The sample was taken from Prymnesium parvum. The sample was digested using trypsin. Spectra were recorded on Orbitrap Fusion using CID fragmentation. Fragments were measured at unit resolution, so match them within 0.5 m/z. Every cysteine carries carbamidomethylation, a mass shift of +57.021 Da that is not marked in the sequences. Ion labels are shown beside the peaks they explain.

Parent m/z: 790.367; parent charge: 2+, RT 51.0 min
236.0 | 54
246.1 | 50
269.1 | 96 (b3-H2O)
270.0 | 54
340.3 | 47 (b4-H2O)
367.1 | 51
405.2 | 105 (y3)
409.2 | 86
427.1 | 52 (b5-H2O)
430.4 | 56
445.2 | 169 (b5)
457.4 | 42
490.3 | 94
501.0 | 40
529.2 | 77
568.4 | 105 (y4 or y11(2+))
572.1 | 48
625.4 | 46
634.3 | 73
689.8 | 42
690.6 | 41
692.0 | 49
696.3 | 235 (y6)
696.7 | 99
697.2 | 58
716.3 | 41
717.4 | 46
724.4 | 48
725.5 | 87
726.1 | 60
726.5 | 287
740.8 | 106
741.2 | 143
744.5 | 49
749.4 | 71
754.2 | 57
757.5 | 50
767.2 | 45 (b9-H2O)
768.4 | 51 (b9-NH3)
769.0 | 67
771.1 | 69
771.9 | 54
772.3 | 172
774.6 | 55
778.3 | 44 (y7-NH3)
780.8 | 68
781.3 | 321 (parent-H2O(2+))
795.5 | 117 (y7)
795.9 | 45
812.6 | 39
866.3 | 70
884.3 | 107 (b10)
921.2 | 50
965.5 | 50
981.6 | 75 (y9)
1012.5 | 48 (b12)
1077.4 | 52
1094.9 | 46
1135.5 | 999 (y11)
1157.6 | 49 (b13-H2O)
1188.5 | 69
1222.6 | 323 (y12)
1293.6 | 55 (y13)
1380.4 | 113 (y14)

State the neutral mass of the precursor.
M = (m/z − 1.00728) × 2 = 1578.719 Da.

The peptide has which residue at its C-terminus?
R, arginine.

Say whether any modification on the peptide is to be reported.
Modifications to report: none.

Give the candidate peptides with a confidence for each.
AQSASPGDAVGAYETR [secure, 99%]